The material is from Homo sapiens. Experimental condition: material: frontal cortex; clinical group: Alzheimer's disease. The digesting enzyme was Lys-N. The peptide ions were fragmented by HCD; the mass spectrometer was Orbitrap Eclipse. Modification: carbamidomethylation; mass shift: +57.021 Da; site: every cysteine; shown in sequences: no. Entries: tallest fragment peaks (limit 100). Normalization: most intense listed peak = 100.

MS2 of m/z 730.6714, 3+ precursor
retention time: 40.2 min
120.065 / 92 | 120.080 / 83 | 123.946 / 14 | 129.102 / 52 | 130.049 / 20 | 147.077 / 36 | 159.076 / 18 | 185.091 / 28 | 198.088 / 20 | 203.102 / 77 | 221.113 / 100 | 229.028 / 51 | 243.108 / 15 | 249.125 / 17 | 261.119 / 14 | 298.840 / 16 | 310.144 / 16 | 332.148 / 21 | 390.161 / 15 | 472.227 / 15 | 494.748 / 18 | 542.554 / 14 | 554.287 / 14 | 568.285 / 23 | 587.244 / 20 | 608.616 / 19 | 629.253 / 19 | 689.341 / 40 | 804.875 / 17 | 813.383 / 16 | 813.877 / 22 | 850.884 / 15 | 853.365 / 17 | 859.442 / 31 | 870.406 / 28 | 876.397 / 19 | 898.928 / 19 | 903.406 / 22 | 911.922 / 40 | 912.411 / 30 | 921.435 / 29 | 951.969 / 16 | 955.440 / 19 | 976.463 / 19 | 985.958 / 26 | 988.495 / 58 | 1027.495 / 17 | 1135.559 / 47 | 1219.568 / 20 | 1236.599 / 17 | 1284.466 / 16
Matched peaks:
  120.065 y(1)
  221.113 y(2)
  689.341 b(6)
  859.442 b(8)
  988.495 b(9)
  494.748 b(9)(2+)
  1135.559 b(10)
  568.285 b(10)(2+)
  1236.599 b(11)
  813.383 b(16)(2+)
  870.406 b(17)(2+)
  203.102 y(2)-H2O
  332.148 y(3)-H2O
  1219.568 b(11)-NH3
  804.875 b(16)-NH3(2+)
  911.922 b(18)-H2O(2+)
  912.411 b(18)-NH3(2+)
  976.463 b(19)-H2O(2+)
  159.076 internal-SA
  249.125 internal-FT
  120.080 imm. F
  813.877 b(16)(2+) iso1
Best hit: KTKSEN[+0.9840]GLEFTSSGSANTETT
Confidence: good
Modifications: deamidation on N6; Formula: C89H144N24O40; Calculated mass: 2188.9972 Da; Precursor mass error: -2.2 ppm; Intensity explained: 58%; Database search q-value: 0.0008; From protein: Non-selective voltage-gated ion channel VDAC1 (VDAC1, P21796); Residues whose order the peaks leave open: K1-N6, G7-L8, S12-A16, T18-E19